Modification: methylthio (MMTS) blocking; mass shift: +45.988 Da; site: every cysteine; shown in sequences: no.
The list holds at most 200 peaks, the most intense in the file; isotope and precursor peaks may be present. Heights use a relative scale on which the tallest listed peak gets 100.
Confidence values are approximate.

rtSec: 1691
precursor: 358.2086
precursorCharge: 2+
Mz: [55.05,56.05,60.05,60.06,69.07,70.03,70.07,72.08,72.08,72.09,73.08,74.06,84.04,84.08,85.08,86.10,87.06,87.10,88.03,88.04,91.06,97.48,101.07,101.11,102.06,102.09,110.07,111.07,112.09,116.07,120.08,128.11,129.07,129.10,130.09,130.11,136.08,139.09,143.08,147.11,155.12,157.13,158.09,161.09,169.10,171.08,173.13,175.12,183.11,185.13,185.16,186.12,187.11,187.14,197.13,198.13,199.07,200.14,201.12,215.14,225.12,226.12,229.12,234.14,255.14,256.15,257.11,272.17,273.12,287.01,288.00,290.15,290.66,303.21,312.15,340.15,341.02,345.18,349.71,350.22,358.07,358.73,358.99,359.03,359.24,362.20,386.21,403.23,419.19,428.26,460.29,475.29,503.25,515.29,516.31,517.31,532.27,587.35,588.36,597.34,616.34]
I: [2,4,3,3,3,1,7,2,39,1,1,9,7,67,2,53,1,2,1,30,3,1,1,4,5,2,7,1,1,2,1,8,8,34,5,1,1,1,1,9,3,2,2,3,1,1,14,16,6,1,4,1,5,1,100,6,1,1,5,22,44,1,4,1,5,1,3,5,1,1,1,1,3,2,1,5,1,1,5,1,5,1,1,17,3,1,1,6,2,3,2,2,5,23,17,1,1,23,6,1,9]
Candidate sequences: {"VTSGVPR": 0.99}
Mods: none; Chemical formula: C30H54N10O10; Theoretical neutral mass: 714.4024 Da; Matched intensity: 20%; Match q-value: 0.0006; From protein: DNA-directed RNA polymerase II subunit RPB1 (RPO21, P04050); Position in protein: 1094-1100; Residues the ladder does not order: none
Peak identities: 175.12 y1, 272.17 y2, 428.26 y4, 515.29 y5, 616.34 y6, 201.12 b2, 345.18 b4, 158.09 y1-NH3, 255.14 y2-NH3, 183.11 b2-H2O, 173.13 a2, 60.05 S immonium, 70.07 P immonium, 72.08 V immonium, 74.06 T immonium, 112.09 R-NH3 immonium, 73.08 V immonium 13C, 256.15 y2-NH3 13C

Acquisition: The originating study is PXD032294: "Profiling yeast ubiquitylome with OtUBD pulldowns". Sample origin: Saccharomyces cerevisiae. Conditions of this sample: material: whole cell lysate, affinity pulldown eluate; medium: YPD; time: mid-exponential phase. Proteins were cut into peptides with trypsin. The spectra were recorded on Q Exactive.